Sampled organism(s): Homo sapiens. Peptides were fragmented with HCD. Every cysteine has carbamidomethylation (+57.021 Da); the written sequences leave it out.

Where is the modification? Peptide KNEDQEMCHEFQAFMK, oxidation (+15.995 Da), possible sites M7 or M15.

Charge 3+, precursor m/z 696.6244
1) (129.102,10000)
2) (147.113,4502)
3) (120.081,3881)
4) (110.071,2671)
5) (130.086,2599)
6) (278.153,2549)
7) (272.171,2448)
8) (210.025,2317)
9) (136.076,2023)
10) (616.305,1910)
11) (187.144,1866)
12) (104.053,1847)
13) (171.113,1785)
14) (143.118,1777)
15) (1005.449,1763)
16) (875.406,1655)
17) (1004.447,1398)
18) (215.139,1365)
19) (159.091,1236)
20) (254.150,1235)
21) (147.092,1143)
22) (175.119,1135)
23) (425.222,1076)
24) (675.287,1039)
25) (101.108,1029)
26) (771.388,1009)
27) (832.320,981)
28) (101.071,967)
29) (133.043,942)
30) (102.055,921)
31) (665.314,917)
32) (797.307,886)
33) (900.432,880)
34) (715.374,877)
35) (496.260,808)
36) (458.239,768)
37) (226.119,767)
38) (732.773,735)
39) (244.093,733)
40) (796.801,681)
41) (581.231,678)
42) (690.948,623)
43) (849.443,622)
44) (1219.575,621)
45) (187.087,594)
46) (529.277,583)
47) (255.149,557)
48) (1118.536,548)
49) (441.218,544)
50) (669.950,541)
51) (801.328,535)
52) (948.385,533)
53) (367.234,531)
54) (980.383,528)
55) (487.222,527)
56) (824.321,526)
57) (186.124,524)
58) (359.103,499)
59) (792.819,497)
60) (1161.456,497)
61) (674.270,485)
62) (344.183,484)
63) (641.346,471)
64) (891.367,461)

Modification site M7, peptide KNEDQEM[Oxidation]CHEFQAFMK. Supporting ion data: y(2) at 278.153, y(3) at 425.222 and y(6) at 771.388. Fit: M7, not M15.

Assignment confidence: 0.99
Ion assignments: 147.113 y(1); 278.153 y(2); 425.222 y(3); 496.260 y(4); 771.388 y(6); 900.432 y(7); 801.328 y(12)²⁺; 980.383 y(15)²⁺; 487.222 b(4); 891.367 b(7); 732.773 b(11)²⁺; 796.801 b(12)²⁺; 832.320 b(13)²⁺; 129.102 y(1)-H2O; 130.086 y(1)-NH3; 792.819 y(12)-NH3²⁺; 948.385 y(15)-CH4SO²⁺; 226.119 b(2)-NH3; 101.108 a(1); 690.948 prec-NH3³⁺; 101.071 Q immonium; 102.055 E immonium; 104.053 M immonium; 110.071 H immonium; 120.081 F immonium; 133.043 C(cam) immonium; 797.307 b(12)²⁺+i